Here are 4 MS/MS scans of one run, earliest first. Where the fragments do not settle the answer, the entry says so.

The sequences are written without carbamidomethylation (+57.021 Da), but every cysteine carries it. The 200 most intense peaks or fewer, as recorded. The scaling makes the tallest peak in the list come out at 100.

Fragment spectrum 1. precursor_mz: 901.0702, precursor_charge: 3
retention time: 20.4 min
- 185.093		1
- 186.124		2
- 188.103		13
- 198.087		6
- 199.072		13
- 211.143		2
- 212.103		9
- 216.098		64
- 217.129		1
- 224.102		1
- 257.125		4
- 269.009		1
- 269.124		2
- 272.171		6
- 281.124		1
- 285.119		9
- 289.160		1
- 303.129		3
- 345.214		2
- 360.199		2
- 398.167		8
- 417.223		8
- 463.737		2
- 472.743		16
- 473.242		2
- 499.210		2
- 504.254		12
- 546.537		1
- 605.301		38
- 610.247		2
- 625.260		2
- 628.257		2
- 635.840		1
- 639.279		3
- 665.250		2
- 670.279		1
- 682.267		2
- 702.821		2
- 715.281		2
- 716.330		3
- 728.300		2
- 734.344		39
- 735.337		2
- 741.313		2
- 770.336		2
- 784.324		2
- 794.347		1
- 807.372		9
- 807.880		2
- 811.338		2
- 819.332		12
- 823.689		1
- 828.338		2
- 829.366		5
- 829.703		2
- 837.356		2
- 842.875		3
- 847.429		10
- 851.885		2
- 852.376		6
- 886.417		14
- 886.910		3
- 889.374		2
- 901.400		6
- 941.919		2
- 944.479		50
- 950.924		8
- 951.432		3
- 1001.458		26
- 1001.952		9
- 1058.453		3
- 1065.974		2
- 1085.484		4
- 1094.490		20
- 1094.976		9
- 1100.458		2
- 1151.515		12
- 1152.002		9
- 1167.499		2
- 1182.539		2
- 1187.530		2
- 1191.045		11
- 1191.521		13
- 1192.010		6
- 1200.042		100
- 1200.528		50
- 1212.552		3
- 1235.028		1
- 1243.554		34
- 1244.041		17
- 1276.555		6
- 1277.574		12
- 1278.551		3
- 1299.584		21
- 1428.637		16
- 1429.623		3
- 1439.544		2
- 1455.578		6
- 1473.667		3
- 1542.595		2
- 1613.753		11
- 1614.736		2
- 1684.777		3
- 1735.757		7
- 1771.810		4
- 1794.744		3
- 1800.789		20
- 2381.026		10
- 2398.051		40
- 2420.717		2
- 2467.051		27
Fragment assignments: y2 = 289.160, y3 = 360.199, y4 = 417.223, y5 = 504.254, y6 = 605.301, y7 = 734.344, y8 = 847.429, y9 = 944.479, y9²⁺ = 472.743, y12 = 1212.552, y13 = 1299.584, y14 = 1428.637, y16 = 1613.753, y16²⁺ = 807.372, y17 = 1684.777, y18 = 1771.810, y18²⁺ = 886.417, y19²⁺ = 950.924, y20²⁺ = 1001.458, y21²⁺ = 1065.974, y22²⁺ = 1094.490, y23²⁺ = 1151.515, y24²⁺ = 1200.042, y25²⁺ = 1243.554, y25³⁺ = 829.366, b2 = 216.098, b3 = 303.129, y7-H2O = 716.330, y9-H2O²⁺ = 463.737, y19-H2O²⁺ = 941.919, y22-H2O²⁺ = 1085.484, y24-H2O = 2381.026, y24-H2O²⁺ = 1191.045, y24-NH3²⁺ = 1191.521, y25-NH3²⁺ = 1235.028, b2-H2O = 198.087, b2-NH3 = 199.072, b3-H2O = 285.119, b7-H2O = 682.267, b8-NH3 = 784.324, a2 = 188.103, int SP = 185.093, int GK = 186.124, int PL = 211.143, int PN = 212.103, int PNG = 269.124, int PNGE = 398.167, int PNGETE = 628.257, y9²⁺ iso1 = 473.242, y16²⁺ iso1 = 807.880, y25³⁺ iso1 = 829.703, y19²⁺ iso1 = 951.432, y20²⁺ iso1 = 1001.952
Peptide: NTSPNGETESAGKESNGN(-17.03)PLETSGANR
Assignment confidence: 0.35
Alternative assignments: NTSPNGETESAGKESN(-17.03)GNPLETSGANR, 0.35
The doubt is over which residue is modified.

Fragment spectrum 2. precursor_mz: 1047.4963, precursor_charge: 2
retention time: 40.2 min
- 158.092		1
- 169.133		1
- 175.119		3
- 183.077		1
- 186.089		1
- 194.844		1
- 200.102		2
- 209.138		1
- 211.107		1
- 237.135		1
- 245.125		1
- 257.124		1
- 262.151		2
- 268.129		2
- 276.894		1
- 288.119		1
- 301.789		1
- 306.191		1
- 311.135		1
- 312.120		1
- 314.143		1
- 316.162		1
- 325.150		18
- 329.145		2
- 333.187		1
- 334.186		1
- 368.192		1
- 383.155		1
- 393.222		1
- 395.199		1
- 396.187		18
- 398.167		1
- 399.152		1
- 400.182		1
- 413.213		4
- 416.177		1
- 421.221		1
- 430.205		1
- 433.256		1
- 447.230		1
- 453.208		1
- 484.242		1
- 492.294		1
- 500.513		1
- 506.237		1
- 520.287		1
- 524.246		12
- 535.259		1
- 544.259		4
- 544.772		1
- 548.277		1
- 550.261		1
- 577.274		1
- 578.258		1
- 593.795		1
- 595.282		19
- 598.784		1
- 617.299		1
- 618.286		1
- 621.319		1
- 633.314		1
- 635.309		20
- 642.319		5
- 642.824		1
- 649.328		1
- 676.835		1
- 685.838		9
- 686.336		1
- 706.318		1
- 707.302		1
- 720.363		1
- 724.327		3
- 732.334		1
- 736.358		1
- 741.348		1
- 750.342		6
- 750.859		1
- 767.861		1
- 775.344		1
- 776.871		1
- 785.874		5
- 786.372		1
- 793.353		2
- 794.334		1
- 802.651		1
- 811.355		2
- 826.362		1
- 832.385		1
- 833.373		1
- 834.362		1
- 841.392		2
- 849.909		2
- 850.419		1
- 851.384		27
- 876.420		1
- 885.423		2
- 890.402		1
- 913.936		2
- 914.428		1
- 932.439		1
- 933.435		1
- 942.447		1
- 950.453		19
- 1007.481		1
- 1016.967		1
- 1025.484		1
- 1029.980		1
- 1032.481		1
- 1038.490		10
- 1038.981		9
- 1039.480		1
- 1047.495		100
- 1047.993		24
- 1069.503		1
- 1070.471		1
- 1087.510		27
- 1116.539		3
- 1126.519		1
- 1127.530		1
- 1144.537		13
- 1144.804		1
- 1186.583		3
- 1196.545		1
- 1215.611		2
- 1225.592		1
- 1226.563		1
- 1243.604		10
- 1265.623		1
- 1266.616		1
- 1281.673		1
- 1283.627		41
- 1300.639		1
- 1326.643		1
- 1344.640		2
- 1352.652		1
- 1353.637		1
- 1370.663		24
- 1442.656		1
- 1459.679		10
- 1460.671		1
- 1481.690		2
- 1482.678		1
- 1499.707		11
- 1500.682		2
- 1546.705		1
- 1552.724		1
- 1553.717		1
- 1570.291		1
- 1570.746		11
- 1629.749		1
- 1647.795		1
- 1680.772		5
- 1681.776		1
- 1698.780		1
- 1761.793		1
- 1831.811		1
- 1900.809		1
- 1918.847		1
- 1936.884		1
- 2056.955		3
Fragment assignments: y1 = 175.119, y2 = 262.151, y3 = 333.187, y4 = 447.230, y5 = 548.277, y6 = 635.309, y7 = 750.342, y8 = 851.384, y9 = 950.453, y10 = 1087.510, y10²⁺ = 544.259, y11 = 1186.583, y11²⁺ = 593.795, y12 = 1283.627, y12²⁺ = 642.319, y13 = 1370.663, y13²⁺ = 685.838, y14 = 1499.707, y15 = 1570.746, y15²⁺ = 785.874, y16²⁺ = 849.909, y17²⁺ = 885.423, y18²⁺ = 913.936, y19²⁺ = 942.447, b2 = 211.107, b3 = 268.129, b4 = 325.150, b5 = 396.187, b6 = 524.246, b7 = 595.282, b8 = 724.327, b9 = 811.355, b11 = 1007.481, b12 = 1144.537, b13 = 1243.604, b14 = 1344.640, b15 = 1459.679, b16 = 1546.705, b18 = 1761.793, y1-NH3 = 158.092, y2-NH3 = 245.125, y3-NH3 = 316.162, y4-NH3 = 430.205, y6-H2O = 617.299, y6-NH3 = 618.286, y8-H2O = 833.373, y8-NH3 = 834.362, y9-H2O = 932.439, y10-H2O = 1069.503, y10-H2O²⁺ = 535.259, y12-H2O = 1265.623, y12-NH3 = 1266.616, y12-H2O²⁺ = 633.314, y13-H2O = 1352.652, y13-NH3 = 1353.637, y13-H2O²⁺ = 676.835, y14-H2O = 1481.690, y14-H2O²⁺ = 741.348, y15-H2O = 1552.724, y15-NH3 = 1553.717, y15-H2O²⁺ = 776.871, y16-NH3²⁺ = 841.392, y17-H2O²⁺ = 876.420, b6-H2O = 506.237, b7-H2O = 577.274, b7-NH3 = 578.258, b8-H2O = 706.318, b8-NH3 = 707.302, b9-H2O = 793.353, b9-NH3 = 794.334, b10-H2O = 890.402, b12-H2O = 1126.519, b13-H2O = 1225.592, b14-H2O = 1326.643, b15-NH3 = 1442.656, b17-H2O = 1629.749, a5 = 368.192, a12 = 1116.539, a13 = 1215.611, prec-H2O²⁺ = 1038.490, prec²⁺ = 1047.495, int AQ = 200.102, int VH-CO = 209.138, int VH = 237.135, int GAQ = 257.124, int AES = 288.119, int QAE-H2O = 311.135, int GGAQ = 314.143, int QAE = 329.145, int PVH = 334.186, int AQAE = 400.182, int QAES = 416.177, int SPVH = 421.221, int PVHV = 433.256, int HVTD = 453.208, int PVHVTD = 649.328, y12²⁺ iso1 = 642.824, y13²⁺ iso1 = 686.336, y15²⁺ iso1 = 786.372, y9-H2O iso1 = 933.435, prec²⁺ iso1 = 1047.993, b12-H2O iso1 = 1127.530, b15 iso1 = 1460.671
Peptide: LN(-17.03)GGAQAESPVHVTDSTNASR
Assignment confidence: 0.75
Alternative assignments: none in contention

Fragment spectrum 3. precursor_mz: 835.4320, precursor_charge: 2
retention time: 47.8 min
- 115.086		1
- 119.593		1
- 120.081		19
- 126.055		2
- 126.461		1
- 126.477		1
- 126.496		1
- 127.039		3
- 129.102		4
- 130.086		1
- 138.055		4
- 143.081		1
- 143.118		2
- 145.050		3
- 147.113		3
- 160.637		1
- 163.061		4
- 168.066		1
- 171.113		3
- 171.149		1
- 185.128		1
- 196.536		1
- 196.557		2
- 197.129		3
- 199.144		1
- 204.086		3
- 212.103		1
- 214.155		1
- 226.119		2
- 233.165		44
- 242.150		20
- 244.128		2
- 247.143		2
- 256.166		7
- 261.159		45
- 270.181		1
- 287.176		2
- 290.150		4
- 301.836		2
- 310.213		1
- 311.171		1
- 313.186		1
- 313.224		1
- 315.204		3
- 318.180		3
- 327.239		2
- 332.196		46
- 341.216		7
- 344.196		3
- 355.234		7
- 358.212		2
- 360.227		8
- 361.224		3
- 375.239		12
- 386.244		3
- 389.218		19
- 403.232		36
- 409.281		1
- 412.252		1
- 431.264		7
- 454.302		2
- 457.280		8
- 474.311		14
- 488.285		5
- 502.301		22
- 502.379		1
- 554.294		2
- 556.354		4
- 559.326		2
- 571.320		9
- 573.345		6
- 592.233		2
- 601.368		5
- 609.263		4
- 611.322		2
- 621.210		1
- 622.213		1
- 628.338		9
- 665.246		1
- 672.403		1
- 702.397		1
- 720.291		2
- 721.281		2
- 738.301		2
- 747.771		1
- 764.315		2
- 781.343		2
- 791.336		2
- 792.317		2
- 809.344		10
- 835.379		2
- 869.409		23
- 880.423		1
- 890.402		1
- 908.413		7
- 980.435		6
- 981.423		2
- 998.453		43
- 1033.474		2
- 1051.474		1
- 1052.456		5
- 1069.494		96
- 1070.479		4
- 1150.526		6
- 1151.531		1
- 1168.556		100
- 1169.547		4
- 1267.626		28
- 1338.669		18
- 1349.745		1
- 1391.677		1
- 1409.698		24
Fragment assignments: y1 = 147.113, y3 = 360.227, y5 = 571.320, y6 = 628.338, y9 = 869.409, y10 = 998.453, y11 = 1069.494, y12 = 1168.556, y13 = 1267.626, y14 = 1338.669, b2 = 261.159, b3 = 332.196, b4 = 403.232, b5 = 502.301, b6 = 601.368, b7 = 672.403, b15 = 1409.698, y1-H2O = 129.102, y1-NH3 = 130.086, y2-NH3 = 244.128, y5-NH3 = 554.294, y6-NH3 = 611.322, y10-H2O = 980.435, y10-NH3 = 981.423, y11-H2O = 1051.474, y11-NH3 = 1052.456, b15-H2O = 1391.677, a2 = 233.165, a4 = 375.239, int AA-CO = 115.086, int AA = 143.081, int AV-CO = 143.118, int AV = 171.113, int VV-CO = 171.149, int IA = 185.128, int VV = 199.144, int PN = 212.103, int AAV = 242.150, int IAA = 256.166, int AVV = 270.181, int PNV = 311.171, int AAVV = 341.216, int IAAV = 355.234, imm(F) = 120.081
Peptide: FIAAVVAEN(-17.03)GSGPNVNK
Assignment confidence: 0.65
Alternative assignments: FIAAVVAENGSGPNVN(-17.03)K, 0.05
The doubt is over which residue is modified.

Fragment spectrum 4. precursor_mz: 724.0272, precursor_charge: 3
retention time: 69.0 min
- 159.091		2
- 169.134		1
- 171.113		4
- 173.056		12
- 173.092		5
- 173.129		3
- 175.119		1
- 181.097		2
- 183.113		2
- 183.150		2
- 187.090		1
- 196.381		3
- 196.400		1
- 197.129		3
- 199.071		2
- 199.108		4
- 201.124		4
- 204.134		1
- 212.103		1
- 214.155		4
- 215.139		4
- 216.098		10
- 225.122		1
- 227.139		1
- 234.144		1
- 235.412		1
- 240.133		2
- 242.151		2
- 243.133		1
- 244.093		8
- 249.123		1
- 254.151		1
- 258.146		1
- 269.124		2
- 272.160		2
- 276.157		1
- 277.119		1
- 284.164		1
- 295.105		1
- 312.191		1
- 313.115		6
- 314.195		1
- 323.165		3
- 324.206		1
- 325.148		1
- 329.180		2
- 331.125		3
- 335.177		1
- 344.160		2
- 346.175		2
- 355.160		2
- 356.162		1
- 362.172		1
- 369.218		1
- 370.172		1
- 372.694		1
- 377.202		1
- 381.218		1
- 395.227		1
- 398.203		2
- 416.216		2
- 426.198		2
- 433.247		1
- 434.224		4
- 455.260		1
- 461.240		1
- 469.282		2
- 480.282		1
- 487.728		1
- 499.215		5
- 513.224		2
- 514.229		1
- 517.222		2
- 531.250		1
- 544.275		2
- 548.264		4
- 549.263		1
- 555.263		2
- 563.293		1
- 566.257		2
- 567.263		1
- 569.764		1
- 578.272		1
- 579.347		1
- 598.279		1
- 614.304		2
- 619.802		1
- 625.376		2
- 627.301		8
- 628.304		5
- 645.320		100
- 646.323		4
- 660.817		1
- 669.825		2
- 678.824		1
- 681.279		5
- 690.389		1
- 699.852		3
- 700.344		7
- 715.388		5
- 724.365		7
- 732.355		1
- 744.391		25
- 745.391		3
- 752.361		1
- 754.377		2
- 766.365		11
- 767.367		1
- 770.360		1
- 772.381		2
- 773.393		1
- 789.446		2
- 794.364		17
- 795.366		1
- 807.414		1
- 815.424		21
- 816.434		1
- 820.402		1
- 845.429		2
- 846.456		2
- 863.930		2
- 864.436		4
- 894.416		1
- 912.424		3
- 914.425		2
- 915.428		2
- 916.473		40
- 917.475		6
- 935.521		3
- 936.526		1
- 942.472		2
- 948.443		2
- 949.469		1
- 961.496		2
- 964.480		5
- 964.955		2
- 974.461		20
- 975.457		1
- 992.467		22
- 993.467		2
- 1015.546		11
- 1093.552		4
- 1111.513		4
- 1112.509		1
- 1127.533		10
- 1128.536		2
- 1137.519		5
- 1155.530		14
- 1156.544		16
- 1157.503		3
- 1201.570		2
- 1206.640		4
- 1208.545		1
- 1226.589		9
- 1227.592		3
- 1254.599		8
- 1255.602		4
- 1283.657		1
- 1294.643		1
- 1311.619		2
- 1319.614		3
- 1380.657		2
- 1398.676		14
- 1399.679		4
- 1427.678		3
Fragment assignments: none
Peptide: none found

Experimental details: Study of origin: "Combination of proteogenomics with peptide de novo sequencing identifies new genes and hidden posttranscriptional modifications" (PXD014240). Origin (species): Sordaria macrospora. Sample details: strain: R19027 (wild type); genotype: wild type; genome: PRJNA391581; material: mycelium; time: 7 days; medium: BMM liquid medium; method: trypsin digestion, pH 8. Digestion was done with trypsin.